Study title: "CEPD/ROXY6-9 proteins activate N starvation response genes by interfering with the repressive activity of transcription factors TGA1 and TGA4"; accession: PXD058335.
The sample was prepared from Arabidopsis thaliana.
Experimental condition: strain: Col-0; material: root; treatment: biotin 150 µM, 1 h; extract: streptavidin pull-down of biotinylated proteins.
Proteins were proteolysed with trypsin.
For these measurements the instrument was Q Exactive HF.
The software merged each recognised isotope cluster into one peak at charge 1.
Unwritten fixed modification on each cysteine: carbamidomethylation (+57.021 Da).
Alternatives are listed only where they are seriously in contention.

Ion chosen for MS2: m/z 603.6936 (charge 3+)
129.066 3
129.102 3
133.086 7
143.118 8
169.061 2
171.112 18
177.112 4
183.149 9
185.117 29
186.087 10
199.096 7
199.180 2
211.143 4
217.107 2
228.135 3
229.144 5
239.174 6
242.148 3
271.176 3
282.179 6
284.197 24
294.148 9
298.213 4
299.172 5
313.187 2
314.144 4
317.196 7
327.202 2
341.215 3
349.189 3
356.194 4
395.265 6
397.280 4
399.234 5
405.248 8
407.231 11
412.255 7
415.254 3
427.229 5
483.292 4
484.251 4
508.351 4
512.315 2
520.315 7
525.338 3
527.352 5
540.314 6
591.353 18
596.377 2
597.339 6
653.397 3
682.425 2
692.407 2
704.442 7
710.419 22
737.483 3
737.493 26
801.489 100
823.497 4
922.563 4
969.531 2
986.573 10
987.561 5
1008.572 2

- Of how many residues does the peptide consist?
  It has 19 residues.

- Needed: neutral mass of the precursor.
  Subtract 1.00728 from the m/z and multiply the result by 3: 1808.059 Da.

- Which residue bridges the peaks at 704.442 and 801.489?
  The residue matching the gap of 97.047 is proline (P), residue mass 97.053.

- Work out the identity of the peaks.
  y2+: 294.15
y3+: 407.23
y4+: 520.32
y5+: 591.35
y6+: 704.44
y7+: 801.49
y9+: 986.57
b2+: 171.11
b3+: 284.20
b4+: 397.28
b6+: 525.34
b7+: 596.38
b8+: 653.40
b9+: 710.42
b10+: 823.50
y1-H2O+: 129.10
y5-CH4SO+: 527.35
y7-CH4SO+: 737.49
b9-H2O+: 692.41
a2+: 143.12
a9+: 682.43
GA internal: 129.07
PL-CO internal: 183.15
GQ internal: 186.09
PL internal: 211.14
GGI internal: 228.14
LGA internal: 242.15
PLA internal: 282.18
AIL internal: 298.21
IGQ internal: 299.17
LGAA internal: 313.19
GIGQ internal: 356.19
PLAL internal: 395.27
PLALL internal: 508.35

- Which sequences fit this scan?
  - VAILGAAGGIGQPLALLM(ox)K (0.99)

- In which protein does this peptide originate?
  Malate dehydrogenase 1, mitochondrial (At1g53240, Q9ZP06), residues 32 to 50 (other genes whose proteins hold it: 3).

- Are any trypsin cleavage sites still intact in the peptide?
  Missed cleavages: none.